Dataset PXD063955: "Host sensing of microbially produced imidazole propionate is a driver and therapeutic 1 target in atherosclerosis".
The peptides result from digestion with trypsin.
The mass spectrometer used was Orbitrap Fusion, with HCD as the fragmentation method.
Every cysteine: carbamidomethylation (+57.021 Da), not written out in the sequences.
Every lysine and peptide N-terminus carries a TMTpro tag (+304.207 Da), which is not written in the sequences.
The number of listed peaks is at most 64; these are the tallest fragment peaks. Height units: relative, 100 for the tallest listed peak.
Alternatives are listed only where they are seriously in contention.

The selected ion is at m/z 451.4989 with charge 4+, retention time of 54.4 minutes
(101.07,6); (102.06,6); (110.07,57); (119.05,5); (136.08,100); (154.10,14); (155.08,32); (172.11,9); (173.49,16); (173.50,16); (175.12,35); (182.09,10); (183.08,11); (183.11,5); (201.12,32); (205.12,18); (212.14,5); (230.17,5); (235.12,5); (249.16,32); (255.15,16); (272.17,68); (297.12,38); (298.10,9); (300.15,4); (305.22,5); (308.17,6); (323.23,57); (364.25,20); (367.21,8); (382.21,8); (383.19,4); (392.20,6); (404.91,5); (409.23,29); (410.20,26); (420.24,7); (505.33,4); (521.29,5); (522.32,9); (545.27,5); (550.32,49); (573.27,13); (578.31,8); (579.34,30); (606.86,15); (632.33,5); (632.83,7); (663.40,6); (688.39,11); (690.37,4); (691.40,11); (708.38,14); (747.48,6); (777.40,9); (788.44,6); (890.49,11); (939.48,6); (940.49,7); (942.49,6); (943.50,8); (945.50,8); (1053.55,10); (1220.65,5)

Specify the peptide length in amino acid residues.
It contains 13 residues.

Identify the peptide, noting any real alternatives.
QADLYISEGLHPR
Reliability: confident, 99%

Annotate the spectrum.
101.07 = imm(Q), 102.06 = imm(E), 110.07 = imm(H), 136.08 = imm(Y), 175.12 = y1, 183.11 = int(IS-H2O), 201.12 = int(IS), 205.12 = y3++, 235.12 = int(HP), 255.15 = y2-NH3, 272.17 = y2, 300.15 = int(ADL), 305.22 = cleaved tag, 308.17 = int(GLH), 392.20 = y3-NH3, 409.23 = y3, 522.32 = y4, 579.34 = y5, 690.37 = y6-H2O, 708.38 = y6, 777.40 = y7-H2O, 890.49 = y8-H2O, 1053.55 = y9-H2O

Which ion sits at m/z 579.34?
Peak m/z 579.34 -> y5: the last 5 residues (GLHPR), charge 1+.

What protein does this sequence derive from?
T-complex protein 1 subunit zeta (Cct6a, P80317), residues 105 to 117 (not unique: other genes encoding it, 1).